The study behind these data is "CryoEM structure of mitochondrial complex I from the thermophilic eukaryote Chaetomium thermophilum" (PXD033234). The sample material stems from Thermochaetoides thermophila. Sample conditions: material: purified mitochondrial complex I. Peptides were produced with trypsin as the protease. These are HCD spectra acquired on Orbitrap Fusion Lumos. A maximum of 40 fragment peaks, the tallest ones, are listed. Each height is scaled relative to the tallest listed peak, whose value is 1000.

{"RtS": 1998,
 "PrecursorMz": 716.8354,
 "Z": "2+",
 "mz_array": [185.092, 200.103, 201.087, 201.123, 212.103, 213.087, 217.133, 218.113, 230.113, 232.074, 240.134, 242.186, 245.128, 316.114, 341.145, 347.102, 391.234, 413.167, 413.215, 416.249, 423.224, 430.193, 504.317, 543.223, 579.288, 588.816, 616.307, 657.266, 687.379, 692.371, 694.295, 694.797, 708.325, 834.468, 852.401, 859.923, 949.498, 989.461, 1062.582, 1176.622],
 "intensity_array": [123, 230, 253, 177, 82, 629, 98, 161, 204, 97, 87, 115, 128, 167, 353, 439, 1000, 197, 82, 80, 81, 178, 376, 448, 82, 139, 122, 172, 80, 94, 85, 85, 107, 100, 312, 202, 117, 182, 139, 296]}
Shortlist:
1. DINTHC[Carbamidomethyl]LEQFR, probability 90%
Elemental formula: C60H93N19O20S
Mass error: -0.2 ppm
Cleavages seen: 4 of 10
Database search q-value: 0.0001
Protein's organism: Chaetomium thermophilum
Measured neutral mass: 1431.656 Da
Labelled peaks: a(2) = 201.123 | y(4) = 579.288 | y(5) = 692.371 | p-NH3++ = 708.325 | y(6) = 852.401 | y(7) = 989.461